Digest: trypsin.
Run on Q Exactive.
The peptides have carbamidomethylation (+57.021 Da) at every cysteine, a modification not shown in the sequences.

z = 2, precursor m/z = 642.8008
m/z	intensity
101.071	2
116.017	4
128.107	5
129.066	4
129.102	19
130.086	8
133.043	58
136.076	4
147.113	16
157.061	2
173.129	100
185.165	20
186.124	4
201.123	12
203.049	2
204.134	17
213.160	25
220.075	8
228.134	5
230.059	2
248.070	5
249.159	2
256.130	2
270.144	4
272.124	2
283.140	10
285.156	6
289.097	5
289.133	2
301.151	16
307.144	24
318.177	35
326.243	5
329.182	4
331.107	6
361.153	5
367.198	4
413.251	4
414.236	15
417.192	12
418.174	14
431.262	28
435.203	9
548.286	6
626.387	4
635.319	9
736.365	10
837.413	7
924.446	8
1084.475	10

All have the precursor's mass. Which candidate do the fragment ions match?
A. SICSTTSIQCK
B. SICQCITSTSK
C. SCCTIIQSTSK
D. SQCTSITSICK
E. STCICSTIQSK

Candidate A. b and y ions matched: 11 for A, 5 for B, 2 for C, 2 for D and 1 for E.

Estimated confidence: 99%
Annotated peaks: Imm-Q (101.071), y1-H2O+ (129.102), y1-NH3+ (130.086), Imm-C(cam) (133.043), y1+ (147.113), a2+ (173.129), b2+ (201.123), internal CS-CO (220.075), internal CS-H2O (230.059), internal CS (248.070), internal QC (289.097), y2-H2O+ (289.133), y2+ (307.144), internal SIQ (329.182), b3+ (361.153), y3-H2O+ (417.192), y3-NH3+ (418.174), y3+ (435.203), y4+ (548.286), y5+ (635.319), y6+ (736.365), y7+ (837.413), y8+ (924.446), y9+ (1084.475)